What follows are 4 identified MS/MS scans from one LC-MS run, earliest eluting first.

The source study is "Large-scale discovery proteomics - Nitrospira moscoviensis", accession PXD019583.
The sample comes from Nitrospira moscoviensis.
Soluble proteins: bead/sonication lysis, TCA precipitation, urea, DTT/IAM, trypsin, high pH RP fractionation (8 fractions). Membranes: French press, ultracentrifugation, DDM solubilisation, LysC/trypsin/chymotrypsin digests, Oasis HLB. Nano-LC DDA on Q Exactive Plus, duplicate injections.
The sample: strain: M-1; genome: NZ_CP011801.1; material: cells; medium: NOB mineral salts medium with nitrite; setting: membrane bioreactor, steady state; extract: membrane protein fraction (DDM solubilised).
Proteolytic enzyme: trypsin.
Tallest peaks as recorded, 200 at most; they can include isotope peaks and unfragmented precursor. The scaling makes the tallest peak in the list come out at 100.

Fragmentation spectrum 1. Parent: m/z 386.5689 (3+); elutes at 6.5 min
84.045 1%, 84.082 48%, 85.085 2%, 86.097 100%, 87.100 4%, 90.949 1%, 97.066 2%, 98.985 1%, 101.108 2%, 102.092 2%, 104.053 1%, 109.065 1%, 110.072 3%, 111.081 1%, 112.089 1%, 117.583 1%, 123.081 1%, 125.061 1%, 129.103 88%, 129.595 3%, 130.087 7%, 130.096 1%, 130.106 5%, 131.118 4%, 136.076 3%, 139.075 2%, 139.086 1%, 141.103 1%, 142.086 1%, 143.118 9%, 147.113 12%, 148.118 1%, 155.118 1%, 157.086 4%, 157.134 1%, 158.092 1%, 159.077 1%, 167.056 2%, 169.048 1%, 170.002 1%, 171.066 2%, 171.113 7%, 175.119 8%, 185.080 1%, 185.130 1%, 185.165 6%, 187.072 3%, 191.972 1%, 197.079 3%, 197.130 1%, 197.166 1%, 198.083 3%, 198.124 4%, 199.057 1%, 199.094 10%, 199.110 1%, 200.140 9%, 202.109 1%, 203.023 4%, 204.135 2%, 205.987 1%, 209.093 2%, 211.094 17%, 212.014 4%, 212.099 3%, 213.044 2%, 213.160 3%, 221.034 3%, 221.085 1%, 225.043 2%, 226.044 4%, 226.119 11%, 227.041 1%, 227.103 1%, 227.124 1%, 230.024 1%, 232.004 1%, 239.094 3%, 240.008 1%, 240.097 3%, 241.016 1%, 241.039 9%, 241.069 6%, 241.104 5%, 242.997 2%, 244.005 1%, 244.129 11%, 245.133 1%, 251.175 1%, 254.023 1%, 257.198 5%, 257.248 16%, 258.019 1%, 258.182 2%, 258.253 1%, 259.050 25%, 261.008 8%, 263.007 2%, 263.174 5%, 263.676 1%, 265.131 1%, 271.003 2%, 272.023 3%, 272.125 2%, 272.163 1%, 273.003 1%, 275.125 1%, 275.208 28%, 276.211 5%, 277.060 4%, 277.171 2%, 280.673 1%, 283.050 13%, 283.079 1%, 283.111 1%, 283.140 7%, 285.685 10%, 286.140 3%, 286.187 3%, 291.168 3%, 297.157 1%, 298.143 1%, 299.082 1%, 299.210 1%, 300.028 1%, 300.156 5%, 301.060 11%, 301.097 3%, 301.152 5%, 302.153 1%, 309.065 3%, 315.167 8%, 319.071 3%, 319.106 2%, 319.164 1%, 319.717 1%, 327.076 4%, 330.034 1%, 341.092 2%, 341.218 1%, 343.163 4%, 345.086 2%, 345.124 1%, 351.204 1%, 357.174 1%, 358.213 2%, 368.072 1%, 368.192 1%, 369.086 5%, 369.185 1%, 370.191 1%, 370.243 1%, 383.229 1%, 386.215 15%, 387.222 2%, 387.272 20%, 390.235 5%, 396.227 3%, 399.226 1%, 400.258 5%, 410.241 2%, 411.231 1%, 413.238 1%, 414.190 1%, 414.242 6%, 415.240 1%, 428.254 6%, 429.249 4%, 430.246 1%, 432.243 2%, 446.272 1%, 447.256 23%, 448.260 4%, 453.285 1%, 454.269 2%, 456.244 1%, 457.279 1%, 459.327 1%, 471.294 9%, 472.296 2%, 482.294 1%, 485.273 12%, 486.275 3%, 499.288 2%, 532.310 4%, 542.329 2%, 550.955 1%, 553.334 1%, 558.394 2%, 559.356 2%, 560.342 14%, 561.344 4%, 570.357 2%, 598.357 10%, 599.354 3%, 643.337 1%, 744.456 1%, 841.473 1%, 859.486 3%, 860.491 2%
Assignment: VAKDAILGN(deam)KK - 0.99
Peaks accounted for:
| m/z | ion |
|---|---|
| 147.113 | y1 |
| 275.208 | y2 |
| 390.235 | y3 |
| 447.256 | y4 |
| 560.342 | y5 |
| 280.673 | y5^2+ |
| 744.456 | y7 |
| 859.486 | y8 |
| 430.246 | y8^2+ |
| 171.113 | b2 |
| 299.210 | b3 |
| 485.273 | b5 |
| 598.357 | b6 |
| 129.103 | y1-H2O |
| 130.087 | y1-NH3 |
| 257.198 | y2-H2O |
| 258.182 | y2-NH3 |
| 129.595 | y2-NH3^2+ |
| 429.249 | y4-H2O |
| 272.163 | y5-NH3^2+ |
| 841.473 | y8-H2O |
| 141.103 | b3-H2O^2+ |
| 396.227 | b4-H2O |
| 199.110 | b4-NH3^2+ |
| 291.168 | b6-NH3^2+ |
| 143.118 | a2 |
| 457.279 | a5 |
| 286.140 | LGN(deam) internal |
| 300.156 | DAI internal |
| 301.152 | GN(deam)K internal |
| 315.167 | AKD internal |
| 399.226 | ILGN(deam) internal |
| 413.238 | DAIL internal |
| 428.254 | KDAI internal |
| 84.082 | imm(K-NH3) |
| 86.097 | imm(L/I) |
| 101.108 | imm(K) |
| 85.085 | imm(K-NH3) isotope |
| 87.100 | imm(L/I) isotope |
| 130.096 | y2-NH3^2+ isotope |
| 148.118 | y1 isotope |
| 276.211 | y2 isotope |
| 302.153 | GN(deam)K internal isotope |
| 448.260 | y4 isotope |
| 486.275 | b5 isotope |
| 561.344 | y5 isotope |
| 860.491 | y8 isotope |

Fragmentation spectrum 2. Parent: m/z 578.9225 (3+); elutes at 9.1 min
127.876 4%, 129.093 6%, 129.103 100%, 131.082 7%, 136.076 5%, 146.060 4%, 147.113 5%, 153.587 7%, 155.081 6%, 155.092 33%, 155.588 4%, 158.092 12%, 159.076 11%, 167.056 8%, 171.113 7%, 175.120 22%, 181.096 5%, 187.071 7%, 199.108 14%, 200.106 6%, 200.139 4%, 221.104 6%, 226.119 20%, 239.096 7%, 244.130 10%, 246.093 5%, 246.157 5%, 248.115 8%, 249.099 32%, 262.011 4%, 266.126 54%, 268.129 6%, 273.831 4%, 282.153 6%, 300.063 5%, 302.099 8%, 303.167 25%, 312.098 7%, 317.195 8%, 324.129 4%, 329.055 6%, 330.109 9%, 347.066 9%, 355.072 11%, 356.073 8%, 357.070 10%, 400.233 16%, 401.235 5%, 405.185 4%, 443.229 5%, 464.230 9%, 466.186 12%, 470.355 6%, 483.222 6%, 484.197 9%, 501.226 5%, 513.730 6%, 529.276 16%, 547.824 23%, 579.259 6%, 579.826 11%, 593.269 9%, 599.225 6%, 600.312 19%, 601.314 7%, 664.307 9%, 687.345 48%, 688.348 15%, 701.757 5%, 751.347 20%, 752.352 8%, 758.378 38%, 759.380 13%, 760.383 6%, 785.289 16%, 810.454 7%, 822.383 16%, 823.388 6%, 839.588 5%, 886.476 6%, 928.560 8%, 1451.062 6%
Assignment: HQW(diox)DADKASAEM(ox)AAR - 0.90
Peaks accounted for:
| m/z | ion |
|---|---|
| 175.120 | y1 |
| 246.157 | y2 |
| 317.195 | y3 |
| 464.230 | y4 |
| 593.269 | y5 |
| 664.307 | y6 |
| 751.347 | y7 |
| 822.383 | y8 |
| 266.126 | b2 |
| 484.197 | b3 |
| 599.225 | b4 |
| 785.289 | b6 |
| 158.092 | y1-NH3 |
| 400.233 | y4-CH4SO |
| 529.276 | y5-CH4SO |
| 600.312 | y6-CH4SO |
| 687.345 | y7-CH4SO |
| 758.378 | y8-CH4SO |
| 886.476 | y9-CH4SO |
| 248.115 | b2-H2O |
| 249.099 | b2-NH3 |
| 466.186 | b3-H2O |
| 302.099 | DAD internal |
| 401.235 | y4-CH4SO isotope |
| 601.314 | y6-CH4SO isotope |
| 688.348 | y7-CH4SO isotope |
| 752.352 | y7 isotope |
| 759.380 | y8-CH4SO isotope |
| 760.383 | y8-CH4SO 2nd isotope |
| 823.388 | y8 isotope |

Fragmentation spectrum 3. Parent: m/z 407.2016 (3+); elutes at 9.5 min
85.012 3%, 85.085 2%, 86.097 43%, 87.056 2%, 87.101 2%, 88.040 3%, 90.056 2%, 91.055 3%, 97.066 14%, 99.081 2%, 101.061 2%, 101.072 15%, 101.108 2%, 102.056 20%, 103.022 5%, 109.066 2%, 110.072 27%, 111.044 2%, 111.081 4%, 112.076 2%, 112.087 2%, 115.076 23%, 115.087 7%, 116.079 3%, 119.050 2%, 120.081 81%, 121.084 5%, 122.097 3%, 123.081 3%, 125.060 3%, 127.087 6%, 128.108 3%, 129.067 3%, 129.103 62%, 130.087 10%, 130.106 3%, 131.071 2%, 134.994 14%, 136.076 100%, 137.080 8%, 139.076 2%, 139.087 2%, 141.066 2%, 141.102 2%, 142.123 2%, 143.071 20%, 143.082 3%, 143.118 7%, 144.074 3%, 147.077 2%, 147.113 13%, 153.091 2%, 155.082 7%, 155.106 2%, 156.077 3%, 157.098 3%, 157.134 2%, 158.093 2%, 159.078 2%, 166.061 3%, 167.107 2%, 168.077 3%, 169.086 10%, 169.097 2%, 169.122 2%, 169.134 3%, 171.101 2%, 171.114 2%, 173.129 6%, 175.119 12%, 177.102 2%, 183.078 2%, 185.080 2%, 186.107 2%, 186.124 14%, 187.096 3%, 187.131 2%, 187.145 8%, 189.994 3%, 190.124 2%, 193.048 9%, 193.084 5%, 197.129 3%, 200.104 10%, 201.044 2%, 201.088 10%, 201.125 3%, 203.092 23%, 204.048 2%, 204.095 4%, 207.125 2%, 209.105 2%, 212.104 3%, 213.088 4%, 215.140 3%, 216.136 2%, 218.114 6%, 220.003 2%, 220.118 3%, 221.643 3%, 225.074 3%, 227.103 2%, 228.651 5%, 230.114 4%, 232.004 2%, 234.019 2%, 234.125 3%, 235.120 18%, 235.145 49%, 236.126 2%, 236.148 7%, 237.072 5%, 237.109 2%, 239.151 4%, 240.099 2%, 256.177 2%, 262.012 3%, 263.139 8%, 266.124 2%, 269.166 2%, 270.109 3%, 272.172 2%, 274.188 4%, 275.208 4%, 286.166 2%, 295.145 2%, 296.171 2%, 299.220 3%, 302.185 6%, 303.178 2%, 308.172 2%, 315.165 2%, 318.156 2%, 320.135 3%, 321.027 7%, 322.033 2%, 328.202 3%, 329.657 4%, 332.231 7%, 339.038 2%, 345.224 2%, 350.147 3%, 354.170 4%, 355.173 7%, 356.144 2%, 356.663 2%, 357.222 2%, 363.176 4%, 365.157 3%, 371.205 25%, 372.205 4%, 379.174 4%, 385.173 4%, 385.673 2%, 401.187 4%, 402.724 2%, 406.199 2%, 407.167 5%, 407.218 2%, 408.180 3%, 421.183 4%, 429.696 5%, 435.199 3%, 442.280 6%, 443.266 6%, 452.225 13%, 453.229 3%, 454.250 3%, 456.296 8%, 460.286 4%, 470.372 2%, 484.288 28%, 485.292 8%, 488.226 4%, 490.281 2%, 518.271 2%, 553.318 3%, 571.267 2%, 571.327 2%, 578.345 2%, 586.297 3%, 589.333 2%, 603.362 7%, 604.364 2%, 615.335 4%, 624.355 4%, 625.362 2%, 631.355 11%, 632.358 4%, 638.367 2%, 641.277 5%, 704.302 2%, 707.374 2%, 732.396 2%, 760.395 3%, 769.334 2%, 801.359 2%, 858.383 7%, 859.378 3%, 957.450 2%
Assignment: VYVGPDHPHQA - 0.85; alternatively something else - 0.15
Peaks accounted for:
| m/z | ion |
|---|---|
| 90.056 | y1 |
| 218.114 | y2 |
| 355.173 | y3 |
| 452.225 | y4 |
| 295.145 | y5^2+ |
| 801.359 | y7 |
| 401.187 | y7^2+ |
| 858.383 | y8 |
| 429.696 | y8^2+ |
| 957.450 | y9 |
| 263.139 | b2 |
| 200.104 | y2-H2O |
| 201.088 | y2-NH3 |
| 435.199 | y4-NH3 |
| 421.183 | y8-NH3^2+ |
| 235.145 | a2 |
| 270.109 | GPD internal |
| 350.147 | PDH internal |
| 363.176 | PHQ internal |
| 407.167 | GPDH internal |
| 88.040 | imm(D) |
| 101.072 | imm(Q) |
| 110.072 | imm(H) |
| 136.076 | imm(Y) |
| 137.080 | imm(Y) isotope |
| 236.148 | a2 isotope |
| 453.229 | y4 isotope |

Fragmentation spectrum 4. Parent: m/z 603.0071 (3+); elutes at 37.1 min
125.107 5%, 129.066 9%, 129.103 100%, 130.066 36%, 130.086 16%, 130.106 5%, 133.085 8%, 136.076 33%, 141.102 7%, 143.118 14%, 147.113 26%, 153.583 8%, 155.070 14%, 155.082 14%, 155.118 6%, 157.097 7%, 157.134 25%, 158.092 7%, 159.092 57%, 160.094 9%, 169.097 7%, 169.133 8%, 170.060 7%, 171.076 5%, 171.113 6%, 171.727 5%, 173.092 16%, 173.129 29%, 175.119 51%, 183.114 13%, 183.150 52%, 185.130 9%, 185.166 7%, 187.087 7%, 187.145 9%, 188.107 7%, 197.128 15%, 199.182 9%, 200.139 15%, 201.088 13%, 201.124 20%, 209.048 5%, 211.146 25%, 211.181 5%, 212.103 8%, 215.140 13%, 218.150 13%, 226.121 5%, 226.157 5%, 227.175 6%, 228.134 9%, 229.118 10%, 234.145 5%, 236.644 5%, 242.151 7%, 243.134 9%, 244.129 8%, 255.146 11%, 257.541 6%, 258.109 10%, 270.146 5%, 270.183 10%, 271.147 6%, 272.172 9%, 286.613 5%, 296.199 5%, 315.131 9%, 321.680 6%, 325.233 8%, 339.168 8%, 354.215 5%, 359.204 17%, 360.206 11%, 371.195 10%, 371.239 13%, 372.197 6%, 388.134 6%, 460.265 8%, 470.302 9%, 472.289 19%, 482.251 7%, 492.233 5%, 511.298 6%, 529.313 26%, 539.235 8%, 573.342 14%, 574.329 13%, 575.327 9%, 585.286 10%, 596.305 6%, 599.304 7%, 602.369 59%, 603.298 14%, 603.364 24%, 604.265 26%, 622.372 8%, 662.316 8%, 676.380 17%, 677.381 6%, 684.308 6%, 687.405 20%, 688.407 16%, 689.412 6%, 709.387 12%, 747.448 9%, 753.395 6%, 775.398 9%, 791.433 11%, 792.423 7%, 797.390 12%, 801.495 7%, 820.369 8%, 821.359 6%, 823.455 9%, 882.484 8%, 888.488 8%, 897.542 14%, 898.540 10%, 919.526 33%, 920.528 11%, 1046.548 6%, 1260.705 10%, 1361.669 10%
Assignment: ISSMKDLLPILEQVAK + a sodium ion in place of a proton (+21.982 Da) (site open) - 0.90
Peaks accounted for:
| m/z | ion |
|---|---|
| 147.113 | y1 |
| 218.150 | y2 |
| 596.305 | y5 |
| 709.387 | y6 |
| 919.526 | y8 |
| 460.265 | y8^2+ |
| 573.342 | y10^2+ |
| 1260.705 | y11 |
| 201.124 | b2 |
| 662.316 | b6 |
| 775.398 | b7 |
| 888.488 | b8 |
| 129.103 | y1-H2O |
| 130.086 | y1-NH3 |
| 200.139 | y2-H2O |
| 183.114 | b2-H2O |
| 270.146 | b3-H2O |
| 173.129 | a2 |
| 130.106 | y1-H2O isotope |
| 920.528 | y8 isotope |